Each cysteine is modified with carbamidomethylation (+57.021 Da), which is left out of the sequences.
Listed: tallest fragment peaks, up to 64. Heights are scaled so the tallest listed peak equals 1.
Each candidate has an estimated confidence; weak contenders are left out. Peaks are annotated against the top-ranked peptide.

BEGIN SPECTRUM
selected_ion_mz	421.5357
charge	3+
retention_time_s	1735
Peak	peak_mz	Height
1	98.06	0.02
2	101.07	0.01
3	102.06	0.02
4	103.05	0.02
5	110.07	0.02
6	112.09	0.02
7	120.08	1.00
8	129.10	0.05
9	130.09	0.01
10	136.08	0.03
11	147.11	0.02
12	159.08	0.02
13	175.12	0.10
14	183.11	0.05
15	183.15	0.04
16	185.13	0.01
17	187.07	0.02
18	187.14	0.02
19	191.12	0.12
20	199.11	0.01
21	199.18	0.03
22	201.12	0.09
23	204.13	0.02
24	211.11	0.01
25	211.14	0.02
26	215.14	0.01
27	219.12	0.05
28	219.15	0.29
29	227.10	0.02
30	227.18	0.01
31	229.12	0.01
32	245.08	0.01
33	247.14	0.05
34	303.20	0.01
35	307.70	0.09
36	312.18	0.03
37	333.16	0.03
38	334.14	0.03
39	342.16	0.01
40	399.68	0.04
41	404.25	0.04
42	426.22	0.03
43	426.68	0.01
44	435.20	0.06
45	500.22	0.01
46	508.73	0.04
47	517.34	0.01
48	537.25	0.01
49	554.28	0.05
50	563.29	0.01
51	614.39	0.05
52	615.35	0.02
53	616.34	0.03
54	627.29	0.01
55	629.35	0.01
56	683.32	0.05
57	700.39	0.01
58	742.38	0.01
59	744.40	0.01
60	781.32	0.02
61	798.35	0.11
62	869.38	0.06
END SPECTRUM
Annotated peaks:
175.12 y1 +R
312.18 y2 +H
426.22 y3 +N
554.28 y4 +Q
683.32 y5 +E
342.16 y5++
798.35 y6 +D
399.68 y6++
869.38 y7 +A
435.20 y7++
508.73 y8++ +F
247.14 b2 +FV
537.25 y4-NH3
333.16 y5-H2O++
781.32 y6-NH3
426.68 y7-NH3++
500.22 y8-NH3++
219.15 a2
159.08 internal AD-CO
187.07 internal AD
245.08 internal DE
334.14 internal FAD
101.07 imm(Q)
102.06 imm(E)
110.07 imm(H)
112.09 imm(R-NH3)
120.08 imm(F)
Peptide call: FVFADEQNHR
How sure: 99%
Modifications: none | Precursor mass error: +1.0 ppm | Explained intensity: 68% | Bonds covered: 8 of 9 | Protein's organism: Myxococcus xanthus | Observed mass: 1261.585 Da

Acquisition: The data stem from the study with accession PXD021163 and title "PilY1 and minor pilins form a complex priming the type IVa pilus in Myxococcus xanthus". The sample under study is from Myxococcus xanthus DK 1622. Conditions of this sample: strain: DK1622 derivative. Protease: trypsin. Recorded on Q Exactive.